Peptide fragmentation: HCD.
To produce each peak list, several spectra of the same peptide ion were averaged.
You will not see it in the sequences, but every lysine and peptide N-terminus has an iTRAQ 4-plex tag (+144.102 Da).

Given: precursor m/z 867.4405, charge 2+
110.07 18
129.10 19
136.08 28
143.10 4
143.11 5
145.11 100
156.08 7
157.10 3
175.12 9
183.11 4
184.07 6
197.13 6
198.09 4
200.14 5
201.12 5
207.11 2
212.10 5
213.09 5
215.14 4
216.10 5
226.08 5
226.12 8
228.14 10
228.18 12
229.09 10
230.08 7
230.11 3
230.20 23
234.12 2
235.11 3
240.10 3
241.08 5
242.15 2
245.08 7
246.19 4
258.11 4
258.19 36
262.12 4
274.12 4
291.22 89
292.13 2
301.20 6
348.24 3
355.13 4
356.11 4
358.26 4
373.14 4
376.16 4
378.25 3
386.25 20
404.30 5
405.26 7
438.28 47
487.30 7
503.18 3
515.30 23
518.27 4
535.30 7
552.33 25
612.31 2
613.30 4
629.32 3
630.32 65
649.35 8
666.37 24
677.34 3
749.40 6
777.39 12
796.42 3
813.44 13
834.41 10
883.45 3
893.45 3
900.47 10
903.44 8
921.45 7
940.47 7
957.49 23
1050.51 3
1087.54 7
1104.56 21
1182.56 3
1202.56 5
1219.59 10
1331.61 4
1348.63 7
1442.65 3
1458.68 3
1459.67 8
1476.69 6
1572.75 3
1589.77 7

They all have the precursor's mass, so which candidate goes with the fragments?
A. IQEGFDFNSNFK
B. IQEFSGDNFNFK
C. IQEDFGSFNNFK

Candidate C. How many b and y ions does each candidate match? 12 for A, 13 for B and 19 for C.

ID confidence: 99%
What each peak is: 145.11 tag ion | 207.11 int SF-CO | 229.09 int NN | 230.11 int QE-CO | 230.20 a1 | 234.12 int FN-CO | 235.11 int SF | 240.10 int QE-H2O | 245.08 int ED | 258.11 int QE | 258.19 b1 | 262.12 int FN | 274.12 int FGS-H2O | 291.22 y1 | 292.13 int FGS | 355.13 int QED-H2O | 358.26 a2 | 373.14 int QED | 376.16 int FNN | 386.25 b2 | 438.28 y2 | 487.30 a3 | 515.30 b3 | 535.30 y3-NH3 | 552.33 y3 | 612.31 b4-H2O | 613.30 b4-NH3 | 630.32 b4 | 649.35 y4-NH3 | 666.37 y4 | 749.40 a5 | 777.39 b5 | 796.42 y5-NH3 | 813.44 y5 | 834.41 b6 | 883.45 y6-NH3 | 893.45 a7 | 900.47 y6 | 903.44 b7-H2O | 921.45 b7 | 940.47 y7-NH3 | 957.49 y7 | 1050.51 b8-H2O | 1087.54 y8-NH3 | 1104.56 y8 | 1182.56 b9 | 1202.56 y9-NH3 | 1219.59 y9 | 1331.61 y10-NH3 | 1348.63 y10 | 1458.68 y11-H2O | 1459.67 y11-NH3 | 1476.69 y11